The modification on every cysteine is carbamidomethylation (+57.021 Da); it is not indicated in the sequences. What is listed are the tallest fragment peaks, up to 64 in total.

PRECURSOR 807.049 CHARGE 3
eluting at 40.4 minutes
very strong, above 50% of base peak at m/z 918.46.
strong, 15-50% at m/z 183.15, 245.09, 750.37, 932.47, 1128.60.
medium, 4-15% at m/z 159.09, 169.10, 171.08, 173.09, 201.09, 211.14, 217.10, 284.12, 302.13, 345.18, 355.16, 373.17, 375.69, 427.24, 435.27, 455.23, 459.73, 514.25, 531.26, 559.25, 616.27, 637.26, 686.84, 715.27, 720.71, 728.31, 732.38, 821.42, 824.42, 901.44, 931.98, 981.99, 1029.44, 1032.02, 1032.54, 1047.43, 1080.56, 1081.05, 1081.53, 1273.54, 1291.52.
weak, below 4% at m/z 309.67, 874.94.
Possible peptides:
- AETAWGSGDATPM[Oxidation]PLPAPTNQYK (confidence 0.90)
Backbone bonds with an ion: 10 of 22 | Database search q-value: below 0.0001 | Source protein: Guanyl-specific ribonuclease pgl-1 (pgl-1, Q9TZQ3) | Protein positions: 626-648 | Protein's organism: Caenorhabditis elegans | Measured neutral mass: 2418.125 Da | Order not fixed by the main ion series: A1-E2, S7-T11, P12-M13, P14-L15, P18-K23
Explained peaks: [(918.46, "y_8"), (245.09, "internal PM[Oxidation]"), (750.37, "y_6"), (183.15, "internal PL-CO"), (1128.60, "y_10"), (201.09, "b_2"), (355.16, "b_4-H2O"), (373.17, "b_4"), (686.84, "y_12²⁺"), (455.23, "internal PM[Oxidation]PL"), (531.26, "a_5"), (302.13, "b_3"), (1291.52, "b_13"), (1047.43, "b_11"), (173.09, "a_2"), (159.09, "Imm-W"), (284.12, "b_3-H2O"), (459.73, "y_8²⁺"), (616.27, "b_6"), (559.25, "b_5"), (375.69, "y_6²⁺"), (901.44, "y_8-NH3"), (821.42, "y_7"), (217.10, "internal PM[Oxidation]-CO"), (169.10, "internal PA"), (211.14, "internal PL"), (345.18, "a_4")]

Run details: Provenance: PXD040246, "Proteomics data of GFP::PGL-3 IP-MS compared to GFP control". Sampled organism(s): Caenorhabditis elegans. Immunoprecipitation-mass spectrometry was used to identify protein components of PGL granules in heat-stressed Caenorhabditis elegans embryos. GFP::PGL-3 was pulled down with GFP-Trap beads from extracts of embryos grown at 26 °C and compared with a GFP-only control pull-down. Recorded for this sample: material: embryos; treatment: heat stress (26 °C); extract: GFP-Trap immunoprecipitation. The protease used was trypsin. Spectra were recorded on Orbitrap Exploris 480 using HCD fragmentation.